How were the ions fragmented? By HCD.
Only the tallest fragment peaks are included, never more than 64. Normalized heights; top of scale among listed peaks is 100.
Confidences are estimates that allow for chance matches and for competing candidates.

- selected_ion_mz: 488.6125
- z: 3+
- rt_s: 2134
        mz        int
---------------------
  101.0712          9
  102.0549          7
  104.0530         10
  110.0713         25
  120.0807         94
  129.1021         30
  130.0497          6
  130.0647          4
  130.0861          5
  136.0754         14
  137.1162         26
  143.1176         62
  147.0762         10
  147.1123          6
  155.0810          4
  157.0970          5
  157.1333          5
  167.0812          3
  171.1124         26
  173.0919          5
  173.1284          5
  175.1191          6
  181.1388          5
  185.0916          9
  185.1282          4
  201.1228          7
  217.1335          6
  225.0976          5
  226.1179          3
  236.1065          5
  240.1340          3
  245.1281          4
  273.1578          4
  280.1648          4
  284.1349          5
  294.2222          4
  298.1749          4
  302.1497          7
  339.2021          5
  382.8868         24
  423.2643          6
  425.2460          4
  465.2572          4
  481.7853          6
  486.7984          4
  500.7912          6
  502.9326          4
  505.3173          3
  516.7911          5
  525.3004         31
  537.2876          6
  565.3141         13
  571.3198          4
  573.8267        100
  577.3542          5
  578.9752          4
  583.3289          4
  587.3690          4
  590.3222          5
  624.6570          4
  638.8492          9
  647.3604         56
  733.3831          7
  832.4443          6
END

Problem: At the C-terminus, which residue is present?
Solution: The residue is glutamine (Q).

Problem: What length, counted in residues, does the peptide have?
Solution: Length: 13 residues.

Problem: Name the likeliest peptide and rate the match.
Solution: AVFPSIVGRPRHQ
How sure: 99%
Competing matches: n/a

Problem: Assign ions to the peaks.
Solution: immonium Q (101.0712) | immonium H (110.0713) | immonium F (120.0807) | int VG-28 (129.1021) | y1-17 (130.0497) | a2 (143.1176) | y1 (147.0762) | int VG (157.0970) | int PS-18 (167.0812) | b2 (171.1124) | int SI-28 (173.1284) | int PS (185.0916) | int SI (201.1228) | int FP-28 (217.1335) | int FP (245.1281) | int PSI-18 (280.1648) | y2 (284.1349) | int PSI (298.1749) | y10^3+ (382.8868) | y7^2+ (425.2460) | y8^2+ (481.7853) | y9-17^2+ (516.7911) | y9^2+ (525.3004) | y4 (537.2876) | y10-17^2+ (565.3141) | y10^2+ (573.8267) | y11-17^2+ (638.8492) | y11^2+ (647.3604) | y6-17 (733.3831) | y7-17 (832.4443)